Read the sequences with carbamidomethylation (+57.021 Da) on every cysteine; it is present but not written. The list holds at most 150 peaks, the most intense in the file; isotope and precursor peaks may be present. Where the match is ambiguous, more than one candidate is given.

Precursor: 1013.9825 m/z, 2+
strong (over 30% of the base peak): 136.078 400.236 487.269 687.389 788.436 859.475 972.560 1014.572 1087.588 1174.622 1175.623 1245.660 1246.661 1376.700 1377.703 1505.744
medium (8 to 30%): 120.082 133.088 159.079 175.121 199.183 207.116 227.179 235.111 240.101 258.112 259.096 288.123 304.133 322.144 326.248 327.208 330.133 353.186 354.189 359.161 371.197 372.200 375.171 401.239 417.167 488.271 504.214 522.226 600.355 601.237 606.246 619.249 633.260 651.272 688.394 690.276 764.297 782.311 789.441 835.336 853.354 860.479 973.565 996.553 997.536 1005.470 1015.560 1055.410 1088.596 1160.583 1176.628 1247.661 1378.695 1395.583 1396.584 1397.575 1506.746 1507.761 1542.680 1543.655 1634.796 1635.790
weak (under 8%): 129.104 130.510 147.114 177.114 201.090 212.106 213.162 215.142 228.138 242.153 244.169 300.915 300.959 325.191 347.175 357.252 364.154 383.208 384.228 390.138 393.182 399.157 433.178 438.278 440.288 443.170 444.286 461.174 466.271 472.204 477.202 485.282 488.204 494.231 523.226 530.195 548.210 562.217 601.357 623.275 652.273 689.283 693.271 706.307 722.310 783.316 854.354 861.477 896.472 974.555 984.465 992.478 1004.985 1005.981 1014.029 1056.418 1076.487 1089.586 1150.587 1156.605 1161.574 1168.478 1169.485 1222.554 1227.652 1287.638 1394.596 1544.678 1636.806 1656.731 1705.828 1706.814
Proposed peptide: YASAEEMASDLATSLSPQR [0.99]
Chemical formula: C84H135N23O33S | Theoretical neutral mass: 2025.9313 Da | Mass error: +9.4 ppm | Explained intensity: 69% | Bond coverage: 16 of 18 | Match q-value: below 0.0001 | Taxon: Carnobacterium divergens | Neutral mass: 2025.950 Da | Stretches of unproven order: Y1-A2, P17-Q18
Marked peaks: y11 = 1174.622, y3 = 400.236, y4 = 487.269, y12 = 1245.660, y8 = 859.475, y7 = 788.436, y11 M+1 = 1175.623, y12 M+1 = 1246.661, y13 = 1376.700, y6 = 687.389, y9 = 972.560, immonium Y = 136.078, y10 = 1087.588, y13 M+1 = 1377.703, y14 = 1505.744, b2 = 235.111, y7 M+1 = 789.441, y14 M+1 = 1506.746, y8 M+1 = 860.479, b3 = 322.144, b6 = 651.272, y5 = 600.355, b3-H2O = 304.133, y10 M+1 = 1088.596, b4-H2O = 375.171, y1 = 175.121, y15 M+1 = 1635.790, y6 M+1 = 688.394, b5 = 522.226, a2 = 207.116, y9 M+1 = 973.565, y3 M+1 = 401.239, internal-SAEE = 417.167, y4 M+1 = 488.271, y15 = 1634.796, internal-SAE = 288.123, b7 = 782.311, y11 M+2 = 1176.628, b8 = 853.354, internal-AS = 159.079, b5-H2O = 504.214, b6-H2O = 633.260, y12 M+2 = 1247.661, b7-H2O = 764.297, internal-AEE = 330.133, y14 M+2 = 1507.761, y13 M+2 = 1378.695, p-NH3++ = 1005.470, internal-ASAE = 359.161, b8-H2O = 835.336, b10 = 1055.410, internal-EE = 259.096, a5 = 494.231, internal-AE = 201.090, b4 = 393.182, b6 M+1 = 652.273, internal-AEEM = 461.174, internal-EEM = 390.138, y12-H2O = 1227.652, y3-NH3 = 383.208, a6 = 623.275, b8 M+1 = 854.354, y5 M+1 = 601.357, b7 M+1 = 783.316, p-NH3++ M+1 = 1005.981, y16 = 1705.828, y11-H2O = 1156.605, b5 M+1 = 523.226, b10 M+1 = 1056.418, y15 M+2 = 1636.806, y8 M+2 = 861.477, p-H2O++ = 1004.985

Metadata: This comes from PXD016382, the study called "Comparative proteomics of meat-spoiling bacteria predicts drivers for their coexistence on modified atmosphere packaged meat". Recorded for this sample: material: bacterial cells; medium: meat simulation medium; time: exponential growth phase. The protein sample was treated with trypsin for digestion. Instrument used: Q Exactive HF-X. Fragmentation used: HCD.